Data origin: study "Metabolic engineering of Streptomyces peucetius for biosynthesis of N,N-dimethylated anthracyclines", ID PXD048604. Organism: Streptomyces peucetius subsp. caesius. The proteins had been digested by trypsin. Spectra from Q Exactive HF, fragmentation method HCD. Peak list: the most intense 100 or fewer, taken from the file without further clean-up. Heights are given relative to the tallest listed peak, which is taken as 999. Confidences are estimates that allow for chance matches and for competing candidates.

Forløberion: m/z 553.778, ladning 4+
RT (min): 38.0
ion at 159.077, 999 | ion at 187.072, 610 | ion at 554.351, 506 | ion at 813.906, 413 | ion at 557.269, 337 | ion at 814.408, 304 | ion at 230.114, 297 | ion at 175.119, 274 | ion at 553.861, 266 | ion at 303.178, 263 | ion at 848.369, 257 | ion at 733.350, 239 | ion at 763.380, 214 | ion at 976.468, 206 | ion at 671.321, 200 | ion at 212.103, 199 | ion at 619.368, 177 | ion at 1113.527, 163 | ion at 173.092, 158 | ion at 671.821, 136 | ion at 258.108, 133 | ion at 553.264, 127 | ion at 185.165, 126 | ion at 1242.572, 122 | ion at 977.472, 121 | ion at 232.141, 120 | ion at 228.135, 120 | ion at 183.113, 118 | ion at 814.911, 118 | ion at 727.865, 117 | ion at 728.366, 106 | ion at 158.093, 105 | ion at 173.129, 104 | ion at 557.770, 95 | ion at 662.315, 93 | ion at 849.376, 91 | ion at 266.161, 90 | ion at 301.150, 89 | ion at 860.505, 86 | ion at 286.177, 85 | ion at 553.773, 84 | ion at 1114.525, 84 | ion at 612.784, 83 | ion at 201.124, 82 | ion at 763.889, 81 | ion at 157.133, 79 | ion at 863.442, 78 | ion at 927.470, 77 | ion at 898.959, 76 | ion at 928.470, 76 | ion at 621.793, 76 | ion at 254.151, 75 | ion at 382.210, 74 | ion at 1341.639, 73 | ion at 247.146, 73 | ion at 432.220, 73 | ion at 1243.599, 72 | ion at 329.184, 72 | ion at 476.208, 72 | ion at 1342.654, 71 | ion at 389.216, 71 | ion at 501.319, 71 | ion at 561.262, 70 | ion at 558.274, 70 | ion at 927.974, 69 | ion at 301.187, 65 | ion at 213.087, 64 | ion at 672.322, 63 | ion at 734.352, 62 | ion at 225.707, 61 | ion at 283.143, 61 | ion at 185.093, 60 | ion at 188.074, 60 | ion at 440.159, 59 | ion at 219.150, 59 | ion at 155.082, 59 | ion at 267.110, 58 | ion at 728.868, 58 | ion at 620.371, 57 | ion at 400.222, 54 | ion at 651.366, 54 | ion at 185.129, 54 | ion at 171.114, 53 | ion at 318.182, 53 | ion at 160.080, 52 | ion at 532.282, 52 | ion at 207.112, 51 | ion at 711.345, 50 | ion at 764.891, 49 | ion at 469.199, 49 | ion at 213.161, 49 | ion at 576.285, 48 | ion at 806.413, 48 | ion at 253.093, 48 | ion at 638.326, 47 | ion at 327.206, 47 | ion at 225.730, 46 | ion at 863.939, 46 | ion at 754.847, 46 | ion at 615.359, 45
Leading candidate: DAATGAVTAIVEHKDATEEQR (confidence 99%)
Chemical formula: C91H150N28O36
Monoisotopic mass: 2211.0768 Da
Observed mass: 2211.083 Da
Ions assigned: 155.082 = int(AT-H2O); 157.133 = int(AI-CO); 158.093 = y1-NH3; 159.077 = a2; 160.080 = a2 isotope; 171.114 = int(AV); 173.092 = int(AT); 173.129 = int(VT-CO); 175.119 = y1; 183.113 = int(VT-H2O); 185.129 = int(AI); 185.165 = int(IV-CO); 187.072 = b2; 188.074 = b2 isotope; 201.124 = int(VT); 213.161 = int(IV); 228.135 = int(GAV); 230.114 = a3; 258.108 = b3; 266.161 = int(HK); 267.110 = int(EH); 286.177 = int(TAI); 301.150 = int(AATG); 303.178 = y2; 329.184 = int(TGAV); 432.220 = y3; 469.199 = b6-H2O; 553.773 = precursor⁴⁺; 557.269 = y9²⁺; 557.770 = y9²⁺ isotope; 558.274 = y9²⁺ 2nd isotope; 561.262 = y4; 612.784 = y10-H2O²⁺; 621.793 = y10²⁺; 662.315 = y5; 671.321 = y11²⁺; 671.821 = y11²⁺ isotope; 672.322 = y11²⁺ 2nd isotope; 727.865 = y12²⁺; 728.366 = y12²⁺ isotope; 728.868 = y12²⁺ 2nd isotope; 733.350 = y6; 734.352 = y6 isotope; 763.380 = y13²⁺; 813.906 = y14²⁺; 814.408 = y14²⁺ isotope; 814.911 = y14²⁺ 2nd isotope; 848.369 = y7; 849.376 = y7 isotope; 863.442 = y15²⁺; 863.939 = y15²⁺ isotope; 898.959 = y16²⁺; 927.470 = y17²⁺; 927.974 = y17²⁺ isotope; 928.470 = y17²⁺ 2nd isotope; 976.468 = y8; 977.472 = y8 isotope; 1113.527 = y9; 1114.525 = y9 isotope; 1242.572 = y10; 1341.639 = y11; 1342.654 = y11 isotope